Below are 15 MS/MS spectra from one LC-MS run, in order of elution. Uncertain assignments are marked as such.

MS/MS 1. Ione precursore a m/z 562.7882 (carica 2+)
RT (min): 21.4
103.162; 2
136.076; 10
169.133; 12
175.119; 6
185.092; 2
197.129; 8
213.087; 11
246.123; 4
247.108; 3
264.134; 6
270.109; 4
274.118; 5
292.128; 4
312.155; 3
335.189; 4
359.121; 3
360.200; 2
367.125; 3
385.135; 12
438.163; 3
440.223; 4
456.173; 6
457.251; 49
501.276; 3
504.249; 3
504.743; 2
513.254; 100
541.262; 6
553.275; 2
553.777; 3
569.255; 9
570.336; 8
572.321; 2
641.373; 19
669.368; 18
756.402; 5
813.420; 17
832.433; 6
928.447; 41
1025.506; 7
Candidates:
- VPN(+0.98)GDAIPANR | 99%
Elemental formula: C47H77N15O17; Measured neutral mass: 1123.562 Da
Fragment ions: 169.133 is a2, 175.119 is y1, 185.092 is int(PN(+0.98)-CO), 197.129 is b2, 213.087 is int(PN(+0.98)), 270.109 is int(PN(+0.98)G), 312.155 is b3, 359.121 is int(N(+0.98)GDA), 360.200 is y3, 385.135 is int(PN(+0.98)GD), 440.223 is y4-NH3, 456.173 is int(PN(+0.98)GDA), 457.251 is y4, 504.249 is y10-H2O++, 504.743 is y10-NH3++, 513.254 is y10++, 569.255 is int(PN(+0.98)GDAI), 570.336 is y5, 641.373 is y6, 756.402 is y7, 813.420 is y8, 928.447 is y9, 1025.506 is y10

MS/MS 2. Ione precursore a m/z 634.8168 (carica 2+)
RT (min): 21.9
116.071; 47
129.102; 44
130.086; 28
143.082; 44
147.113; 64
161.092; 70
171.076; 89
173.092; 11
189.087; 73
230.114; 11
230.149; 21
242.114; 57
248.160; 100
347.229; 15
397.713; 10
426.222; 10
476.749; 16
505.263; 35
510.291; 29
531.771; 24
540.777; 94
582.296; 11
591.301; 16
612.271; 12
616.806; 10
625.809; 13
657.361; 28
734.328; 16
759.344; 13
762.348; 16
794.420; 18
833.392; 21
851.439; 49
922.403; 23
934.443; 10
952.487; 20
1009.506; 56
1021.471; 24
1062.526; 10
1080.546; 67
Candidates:
- STAGTGHFYVTK | 99%
Elemental formula: C57H85N15O18; Measured neutral mass: 1267.619 Da; Peptide ends: one end was not made by the enzyme
Fragment ions: 129.102 is y1-H2O, 130.086 is y1-NH3, 147.113 is y1, 161.092 is a2, 171.076 is b2-H2O, 173.092 is int(TA), 189.087 is b2, 230.114 is int(TAG), 230.149 is y2-H2O, 242.114 is b3-H2O, 248.160 is y2, 347.229 is y3, 397.713 is y6++, 426.222 is y7++, 476.749 is y8++, 505.263 is y9++, 510.291 is y4, 531.771 is y10-H2O++, 540.777 is y10++, 582.296 is y11-H2O++, 591.301 is y11++, 612.271 is b7, 625.809 is precursor-H2O++, 657.361 is y5, 759.344 is b8, 794.420 is y6, 851.439 is y7, 922.403 is b9, 952.487 is y8, 1009.506 is y9, 1021.471 is b10, 1062.526 is y10-H2O, 1080.546 is y10

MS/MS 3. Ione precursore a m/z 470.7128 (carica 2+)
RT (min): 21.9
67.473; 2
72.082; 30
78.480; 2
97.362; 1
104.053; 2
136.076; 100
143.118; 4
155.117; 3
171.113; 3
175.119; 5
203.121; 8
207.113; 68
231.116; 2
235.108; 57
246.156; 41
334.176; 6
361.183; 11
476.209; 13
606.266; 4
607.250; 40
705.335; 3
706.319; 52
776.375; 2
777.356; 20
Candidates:
- YAVMDN(+0.98)AR | 99%
Elemental formula: C39H61N11O14S; Measured neutral mass: 939.411 Da
Fragment ions: 72.082 is immonium V, 104.053 is immonium M, 136.076 is immonium Y, 143.118 is int(AV-CO), 171.113 is int(AV), 175.119 is y1, 203.121 is int(VM-CO), 207.113 is a2, 231.116 is int(VM), 235.108 is b2, 246.156 is y2, 334.176 is b3, 361.183 is y3, 476.209 is y4, 607.250 is y5, 706.319 is y6, 777.356 is y7

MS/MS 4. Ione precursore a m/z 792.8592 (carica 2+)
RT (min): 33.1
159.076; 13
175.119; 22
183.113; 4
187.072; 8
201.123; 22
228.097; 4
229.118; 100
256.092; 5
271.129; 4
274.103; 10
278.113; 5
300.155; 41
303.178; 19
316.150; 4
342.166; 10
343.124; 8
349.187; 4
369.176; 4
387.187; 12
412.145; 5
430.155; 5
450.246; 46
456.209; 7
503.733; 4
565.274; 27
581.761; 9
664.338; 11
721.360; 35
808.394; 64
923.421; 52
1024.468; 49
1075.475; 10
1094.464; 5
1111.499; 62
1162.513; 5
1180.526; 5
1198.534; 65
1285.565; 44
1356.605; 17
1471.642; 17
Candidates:
- IDASSSTDSGVDFGAR | 99%
Elemental formula: C64H101N19O28; Measured neutral mass: 1583.704 Da; Peptide ends: one end was not made by the enzyme
Fragment ions: 159.076 is int(AS), 175.119 is y1, 187.072 is int(DA), 201.123 is a2, 229.118 is b2, 256.092 is int(DAS-H2O), 274.103 is int(DAS), 300.155 is b3, 303.178 is y3, 369.176 is b4-H2O, 387.187 is b4, 450.246 is y4, 456.209 is b5-H2O, 503.733 is y10-H2O++, 565.274 is y5, 664.338 is y6, 721.360 is y7, 808.394 is y8, 923.421 is y9, 1024.468 is y10, 1111.499 is y11, 1180.526 is y12-H2O, 1198.534 is y12, 1285.565 is y13, 1356.605 is y14, 1471.642 is y15

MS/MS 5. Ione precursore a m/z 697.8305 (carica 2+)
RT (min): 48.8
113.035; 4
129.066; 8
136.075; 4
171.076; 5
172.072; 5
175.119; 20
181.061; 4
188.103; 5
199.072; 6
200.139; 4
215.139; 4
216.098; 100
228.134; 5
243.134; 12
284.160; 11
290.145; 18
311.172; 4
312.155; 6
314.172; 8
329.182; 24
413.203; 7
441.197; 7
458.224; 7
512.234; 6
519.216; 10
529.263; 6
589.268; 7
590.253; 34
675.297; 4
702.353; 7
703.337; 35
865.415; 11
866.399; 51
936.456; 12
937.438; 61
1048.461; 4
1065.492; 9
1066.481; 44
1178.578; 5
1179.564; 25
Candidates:
- TNLEAYIANN(+0.98)DR | 85%
- TNLEAYIAN(+0.98)NDR | 15%
Same sequence; the site is what is uncertain.
Elemental formula: C58H91N17O23; Measured neutral mass: 1393.646 Da
Fragment ions for the first candidate: 136.075 is immonium Y, 175.119 is y1, 188.103 is a2, 199.072 is b2-NH3, 200.139 is int(NL-CO), 215.139 is int(LE-CO), 216.098 is b2, 228.134 is int(NL), 243.134 is int(LE), 290.145 is y2, 311.172 is b3-H2O, 312.155 is b3-NH3, 314.172 is int(LEA), 329.182 is b3, 441.197 is b4-NH3, 458.224 is b4, 512.234 is b5-NH3, 519.216 is y4, 529.263 is b5, 590.253 is y5, 675.297 is b6-NH3, 703.337 is y6, 866.399 is y7, 937.438 is y8, 1048.461 is y9-H2O, 1066.481 is y9, 1179.564 is y10

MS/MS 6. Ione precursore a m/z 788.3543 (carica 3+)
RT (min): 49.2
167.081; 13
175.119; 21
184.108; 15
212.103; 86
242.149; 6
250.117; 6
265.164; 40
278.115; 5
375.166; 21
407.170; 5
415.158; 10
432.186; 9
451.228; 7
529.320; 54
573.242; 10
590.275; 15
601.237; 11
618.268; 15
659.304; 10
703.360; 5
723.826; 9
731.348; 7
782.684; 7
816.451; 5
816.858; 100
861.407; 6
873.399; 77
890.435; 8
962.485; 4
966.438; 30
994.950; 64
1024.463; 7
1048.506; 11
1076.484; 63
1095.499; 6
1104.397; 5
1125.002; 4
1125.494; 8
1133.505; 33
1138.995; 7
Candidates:
- PNYGWIGEETGEEAGEDPTRR | 99%
Elemental formula: C100H147N29O38; Measured neutral mass: 2362.041 Da
Fragment ions: 175.119 is y1, 184.108 is a2, 212.103 is b2, 250.117 is int(NY-CO), 265.164 is y4++, 278.115 is int(NY), 375.166 is b3, 407.170 is int(YGW), 415.158 is b4-NH3, 432.186 is b4, 451.228 is y8++, 529.320 is y4, 590.275 is a5, 601.237 is b5-NH3, 618.268 is b5, 659.304 is y12++, 703.360 is a6, 723.826 is y13++, 731.348 is b6, 782.684 is precursor-NH3+++, 816.858 is y15++, 873.399 is y16++, 966.438 is y17++, 994.950 is y18++, 1076.484 is y19++, 1133.505 is y20++

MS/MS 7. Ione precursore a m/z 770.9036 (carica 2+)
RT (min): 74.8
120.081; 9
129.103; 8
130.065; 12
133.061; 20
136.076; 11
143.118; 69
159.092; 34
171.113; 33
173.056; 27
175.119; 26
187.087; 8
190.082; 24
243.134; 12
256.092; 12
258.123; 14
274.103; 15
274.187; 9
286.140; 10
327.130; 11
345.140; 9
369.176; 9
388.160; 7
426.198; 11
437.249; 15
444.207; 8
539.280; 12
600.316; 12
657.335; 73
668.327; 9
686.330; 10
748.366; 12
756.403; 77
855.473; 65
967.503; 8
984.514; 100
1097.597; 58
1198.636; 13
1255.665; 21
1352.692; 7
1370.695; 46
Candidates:
- AVN(+0.98)GTLEVVGYYVR | 99%
Elemental formula: C70H109N17O22; Measured neutral mass: 1539.793 Da
Fragment ions: 136.076 is immonium Y, 143.118 is a2, 171.113 is b2, 173.056 is int(N(+0.98)G), 175.119 is y1, 243.134 is int(LE), 256.092 is int(N(+0.98)GT-H2O), 274.103 is int(N(+0.98)GT), 274.187 is y2, 286.140 is b3, 426.198 is b5-H2O, 437.249 is y3, 444.207 is b5, 539.280 is b6-H2O, 600.316 is y4, 657.335 is y5, 668.327 is b7-H2O, 686.330 is b7, 756.403 is y6, 855.473 is y7, 984.514 is y8, 1097.597 is y9, 1198.636 is y10, 1255.665 is y11, 1352.692 is y12-H2O, 1370.695 is y12

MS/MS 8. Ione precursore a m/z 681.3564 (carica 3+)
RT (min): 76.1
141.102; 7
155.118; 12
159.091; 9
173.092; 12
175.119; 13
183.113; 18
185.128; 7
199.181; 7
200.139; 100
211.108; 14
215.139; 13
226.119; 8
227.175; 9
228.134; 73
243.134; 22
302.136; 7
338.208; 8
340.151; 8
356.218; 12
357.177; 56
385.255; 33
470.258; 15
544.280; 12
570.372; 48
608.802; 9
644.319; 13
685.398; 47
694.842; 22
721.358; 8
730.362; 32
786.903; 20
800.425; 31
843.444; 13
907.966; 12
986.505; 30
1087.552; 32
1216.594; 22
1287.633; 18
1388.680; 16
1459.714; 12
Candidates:
- NLELLATAETWDN(+0.98)GKPIR | 99%
Elemental formula: C90H144N24O30; Measured neutral mass: 2041.047 Da
Fragment ions: 159.091 is immonium W, 173.092 is int(AT), 175.119 is y1, 185.128 is int(LA), 199.181 is int(LL-CO), 200.139 is a2, 211.108 is b2-NH3, 215.139 is int(LE-CO), 227.175 is int(LL), 228.134 is b2, 243.134 is int(LE), 302.136 is int(TAE), 338.208 is int(LEL-H2O), 340.151 is b3-NH3, 356.218 is int(LEL), 357.177 is b3, 385.255 is y3, 470.258 is b4, 544.280 is y9++, 570.372 is y5, 608.802 is y10++, 644.319 is y11++, 685.398 is y6, 694.842 is y12++, 721.358 is y13-H2O++, 730.362 is y13++, 786.903 is y14++, 800.425 is y7, 843.444 is y15++, 907.966 is y16++, 986.505 is y8, 1087.552 is y9, 1216.594 is y10, 1287.633 is y11, 1388.680 is y12, 1459.714 is y13

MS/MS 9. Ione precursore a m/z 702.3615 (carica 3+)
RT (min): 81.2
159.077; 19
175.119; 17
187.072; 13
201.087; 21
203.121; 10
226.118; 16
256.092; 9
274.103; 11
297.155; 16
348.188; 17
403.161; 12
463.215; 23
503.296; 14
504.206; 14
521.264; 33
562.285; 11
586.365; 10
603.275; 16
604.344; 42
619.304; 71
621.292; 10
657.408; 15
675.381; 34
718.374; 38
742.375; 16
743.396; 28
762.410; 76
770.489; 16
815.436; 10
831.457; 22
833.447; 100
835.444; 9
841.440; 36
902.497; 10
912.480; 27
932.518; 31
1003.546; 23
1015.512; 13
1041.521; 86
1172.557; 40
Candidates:
- KGALDEAGVAEMVASATTLNR isolated at M+1 | 99%
Elemental formula: C87H150N26O32S; Measured neutral mass: 2104.063 Da (M+1 peak)
Fragment ions: 159.077 is int(AS), 175.119 is y1, 201.087 is int(EA), 503.296 is y4, 521.264 is b11++, 604.344 is y5, 675.381 is y6, 742.375 is b8, 762.410 is y7, 815.436 is y8-H2O, 833.447 is y8, 841.440 is b9, 912.480 is b10, 932.518 is y9, 1041.521 is b11, 1172.557 is b12

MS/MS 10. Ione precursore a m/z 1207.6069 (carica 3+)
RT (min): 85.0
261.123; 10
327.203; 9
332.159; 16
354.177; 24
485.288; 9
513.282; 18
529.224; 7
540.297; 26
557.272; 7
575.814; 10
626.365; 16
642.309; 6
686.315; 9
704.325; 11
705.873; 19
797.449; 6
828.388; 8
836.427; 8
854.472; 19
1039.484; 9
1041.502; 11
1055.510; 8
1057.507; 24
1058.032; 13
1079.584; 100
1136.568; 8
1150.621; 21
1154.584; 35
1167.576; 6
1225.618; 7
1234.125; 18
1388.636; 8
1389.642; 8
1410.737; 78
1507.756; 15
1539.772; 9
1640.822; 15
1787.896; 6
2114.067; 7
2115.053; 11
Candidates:
- GGVLWIN(+0.98)GQEVPQQPAGTFTEPYAPQGPQQSLPK | 85%
Elemental formula: C164H246N42O51; Measured neutral mass: 3619.799 Da
Fragment ions: 261.123 is int(PY), 327.203 is b4, 332.159 is int(PYA), 354.177 is int(PQQ), 485.288 is a5, 513.282 is b5, 540.297 is y10++, 557.272 is int(PYAPQ), 575.814 is y11++, 626.365 is b6, 705.873 is y13++, 797.449 is y7, 854.472 is y8, 1055.510 is b10, 1079.584 is y10, 1136.568 is b11-H2O, 1150.621 is y11, 1154.584 is b11, 1234.125 is y23++, 1410.737 is y13, 1507.756 is b14, 1539.772 is y14, 1640.822 is y15, 1787.896 is y16, 2114.067 is y20, 2115.053 is y20 iso1

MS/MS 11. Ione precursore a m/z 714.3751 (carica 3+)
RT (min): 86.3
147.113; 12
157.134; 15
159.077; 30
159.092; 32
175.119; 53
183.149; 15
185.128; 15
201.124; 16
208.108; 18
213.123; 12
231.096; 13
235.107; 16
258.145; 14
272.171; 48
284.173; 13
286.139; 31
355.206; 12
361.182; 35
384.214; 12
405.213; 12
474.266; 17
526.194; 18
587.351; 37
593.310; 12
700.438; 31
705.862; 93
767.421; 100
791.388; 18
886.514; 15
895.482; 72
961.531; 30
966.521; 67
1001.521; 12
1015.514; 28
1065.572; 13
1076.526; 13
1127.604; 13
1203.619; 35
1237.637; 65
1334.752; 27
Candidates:
- TGVEGLYAIGDVAGAPW(+15.99)LAHK | 65%
- TGVEGLYAIGDVAGAP(+15.99)WLAHK | 10%
Same sequence; the site is what is uncertain.
Measured neutral mass: 2140.103 Da
Fragment ions for the first candidate: 147.113 is y1, 157.134 is int(AI-CO), 159.077 is b2, 159.092 is immonium W, 185.128 is int(AI), 235.107 is int(YA), 258.145 is b3, 284.173 is y2, 286.139 is int(GVE), 355.206 is y3, 384.214 is y6++, 405.213 is int(GLYA), 767.421 is y6, 791.388 is b8, 895.482 is y8, 966.521 is y9, 1065.572 is y10, 1076.526 is b11, 1237.637 is y12

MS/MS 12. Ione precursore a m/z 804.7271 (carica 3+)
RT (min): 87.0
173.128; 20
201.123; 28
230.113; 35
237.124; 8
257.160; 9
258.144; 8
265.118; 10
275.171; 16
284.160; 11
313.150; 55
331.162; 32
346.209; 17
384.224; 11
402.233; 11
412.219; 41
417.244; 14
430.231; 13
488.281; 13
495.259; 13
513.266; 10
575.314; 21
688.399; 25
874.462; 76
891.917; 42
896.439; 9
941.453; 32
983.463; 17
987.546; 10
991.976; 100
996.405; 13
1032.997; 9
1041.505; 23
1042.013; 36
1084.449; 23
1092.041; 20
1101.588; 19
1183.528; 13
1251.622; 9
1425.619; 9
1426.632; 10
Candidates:
- TGATVTVCVDDVQNIADLSAAAQK + a sodium ion in place of a proton (+21.982 Da) (site open) | 40%
Measured neutral mass: 2411.159 Da
Fragment ions: 173.128 is int(TV-CO), 201.123 is int(TV), 230.113 is b3, 257.160 is y2-H2O, 258.144 is y2-NH3, 275.171 is y2, 313.150 is b4-H2O, 331.162 is b4, 346.209 is y3, 402.233 is a5, 412.219 is b5-H2O, 417.244 is y4, 430.231 is b5, 488.281 is y5, 513.266 is b6-H2O, 575.314 is y6, 688.399 is y7, 874.462 is y9, 891.917 is y17++, 941.453 is y18++, 983.463 is y19-NH3++, 987.546 is y10, 991.976 is y19++, 1032.997 is y20-NH3++, 1041.505 is y20++, 1042.013 is y20++ iso1, 1084.449 is b11, 1092.041 is y21++, 1101.588 is y11, 1183.528 is b12, 1425.619 is b14, 1426.632 is b14 iso1

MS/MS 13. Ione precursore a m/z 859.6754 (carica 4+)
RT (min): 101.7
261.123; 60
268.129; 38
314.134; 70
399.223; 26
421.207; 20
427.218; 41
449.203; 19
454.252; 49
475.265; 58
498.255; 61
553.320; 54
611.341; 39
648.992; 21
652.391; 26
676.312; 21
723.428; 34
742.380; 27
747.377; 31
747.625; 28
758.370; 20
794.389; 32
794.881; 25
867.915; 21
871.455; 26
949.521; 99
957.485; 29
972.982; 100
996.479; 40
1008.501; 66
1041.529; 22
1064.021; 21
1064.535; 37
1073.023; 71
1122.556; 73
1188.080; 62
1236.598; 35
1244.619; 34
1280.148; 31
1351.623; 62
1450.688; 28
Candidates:
- TSPYPTDIALMVEAPIFHVN(+0.98)GDDPEAVVHAAR isolated at M+2 | 90%
Elemental formula: C153H233N39O49S; Measured neutral mass: 3434.672 Da (M+2 peak)
Fragment ions: 261.123 is int(PY), 268.129 is b3-H2O, 314.134 is int(PTD), 399.223 is int(EAVV), 421.207 is a4, 427.218 is int(PTDI), 449.203 is b4, 454.252 is y4, 475.265 is y9++, 498.255 is int(PTDIA), 553.320 is y5, 611.341 is int(PTDIAL), 648.992 is y18+++, 652.391 is y6, 676.312 is y13++, 723.428 is y7, 867.915 is y16++, 949.521 is y9, 972.982 is y18++, 1008.501 is y19++, 1041.529 is b10-H2O, 1064.021 is y20-H2O++, 1073.023 is y20++, 1122.556 is y21++, 1188.080 is y22++, 1236.598 is y12, 1244.619 is y23++, 1280.148 is y24++, 1351.623 is y13, 1450.688 is y14

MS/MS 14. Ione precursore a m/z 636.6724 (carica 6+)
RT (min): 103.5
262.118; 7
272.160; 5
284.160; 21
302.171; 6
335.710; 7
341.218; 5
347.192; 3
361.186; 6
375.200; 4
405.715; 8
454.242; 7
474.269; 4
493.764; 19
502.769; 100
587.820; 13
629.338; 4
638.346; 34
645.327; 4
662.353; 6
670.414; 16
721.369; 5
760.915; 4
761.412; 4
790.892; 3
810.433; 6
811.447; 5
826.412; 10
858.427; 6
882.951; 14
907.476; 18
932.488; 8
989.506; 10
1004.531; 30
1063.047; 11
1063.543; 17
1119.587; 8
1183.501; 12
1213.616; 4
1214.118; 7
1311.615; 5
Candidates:
- STLFNVIAGVLKPTSGHVTMAGEDITGLPPHELFHK isolated at M+1 | 60%
Measured neutral mass: 3813.991 Da (M+1 peak)
Fragment ions: 262.118 is int(FN), 272.160 is int(ITG), 284.160 is b3-H2O, 302.171 is b3, 341.218 is int(VIAG), 361.186 is int(FNV), 375.200 is int(LFN), 405.715 is y6++, 454.242 is y7++, 474.269 is int(LFNV), 493.764 is y8-H2O++, 502.769 is y8++, 587.820 is y10++, 629.338 is y11-H2O++, 638.346 is y11++, 645.327 is b6-NH3, 662.353 is b6, 721.369 is int(PPHELF), 810.433 is y6, 907.476 is y7, 1004.531 is y8, 1213.616 is b24++, 1214.118 is b24++ iso1

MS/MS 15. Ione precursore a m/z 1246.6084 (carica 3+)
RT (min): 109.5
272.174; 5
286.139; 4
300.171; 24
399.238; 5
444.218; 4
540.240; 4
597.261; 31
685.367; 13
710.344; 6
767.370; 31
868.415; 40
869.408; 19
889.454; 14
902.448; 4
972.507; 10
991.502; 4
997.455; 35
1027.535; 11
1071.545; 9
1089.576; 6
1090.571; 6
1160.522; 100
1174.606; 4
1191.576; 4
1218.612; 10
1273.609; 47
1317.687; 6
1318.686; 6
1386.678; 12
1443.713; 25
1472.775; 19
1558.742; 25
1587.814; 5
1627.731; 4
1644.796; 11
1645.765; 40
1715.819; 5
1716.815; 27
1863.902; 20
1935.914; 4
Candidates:
- LWVSAQGFTVEVGNVDTAFASN(+0.98)GLIYETGLGSYDR | 90%
Elemental formula: C168H249N41O56; Measured neutral mass: 3736.803 Da
Fragment ions: 272.174 is a2, 286.139 is int(EVG), 300.171 is b2, 399.238 is b3, 540.240 is y4, 597.261 is y5, 685.367 is b6, 710.344 is y6, 767.370 is y7, 868.415 is y8, 889.454 is b8, 972.507 is b9-H2O, 997.455 is y9, 1071.545 is b10-H2O, 1089.576 is b10, 1090.571 is b10 iso1, 1160.522 is y10, 1218.612 is b11, 1273.609 is y11, 1317.687 is b12, 1318.686 is b12 iso1, 1386.678 is y12, 1443.713 is y13, 1558.742 is y14, 1587.814 is b15, 1645.765 is y15, 1716.815 is y16

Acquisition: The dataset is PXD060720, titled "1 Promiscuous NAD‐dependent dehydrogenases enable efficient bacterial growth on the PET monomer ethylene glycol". Sample source (organism): Paracoccus denitrificans SD1. Sample details: material: cells. The protein sample was treated with trypsin for digestion. Acquisition: HCD on Orbitrap Exploris 480.